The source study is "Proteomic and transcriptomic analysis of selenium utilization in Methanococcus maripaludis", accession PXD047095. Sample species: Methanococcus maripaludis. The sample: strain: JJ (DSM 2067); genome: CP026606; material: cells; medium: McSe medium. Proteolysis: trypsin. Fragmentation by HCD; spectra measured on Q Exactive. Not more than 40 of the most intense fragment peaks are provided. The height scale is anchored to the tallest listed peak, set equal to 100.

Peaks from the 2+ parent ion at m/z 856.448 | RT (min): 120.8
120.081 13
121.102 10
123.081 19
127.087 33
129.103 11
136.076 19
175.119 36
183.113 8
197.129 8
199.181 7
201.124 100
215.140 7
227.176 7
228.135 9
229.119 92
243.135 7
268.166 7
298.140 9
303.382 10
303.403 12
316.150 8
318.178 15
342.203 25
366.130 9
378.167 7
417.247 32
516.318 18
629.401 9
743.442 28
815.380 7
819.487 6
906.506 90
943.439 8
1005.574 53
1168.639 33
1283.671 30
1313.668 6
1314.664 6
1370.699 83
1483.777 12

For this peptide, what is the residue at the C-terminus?
R (arginine).

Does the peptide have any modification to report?
Yes, the peptide has methylation on E13.

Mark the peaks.
175.119: y1
318.178: y2
417.247: y3
516.318: y4
629.401: y5
743.442: y6
906.506: y7
1005.574: y8
1168.639: y9
1283.671: y10
1370.699: y11
1483.777: y12
229.119: b2
342.203: b3
201.124: a2
199.181: LL-CO internal
215.140: VE(me)-CO internal
227.176: LL internal
228.135: NL internal
243.135: VE(me) internal
298.140: LSD-H2O internal
316.150: LSD internal
366.130: SDY internal
378.167: DYV internal
136.076: imm. Y

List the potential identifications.
DLLSDYVYNLVVE(me)R, 0.90

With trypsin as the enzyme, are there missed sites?
Missed sites: 0.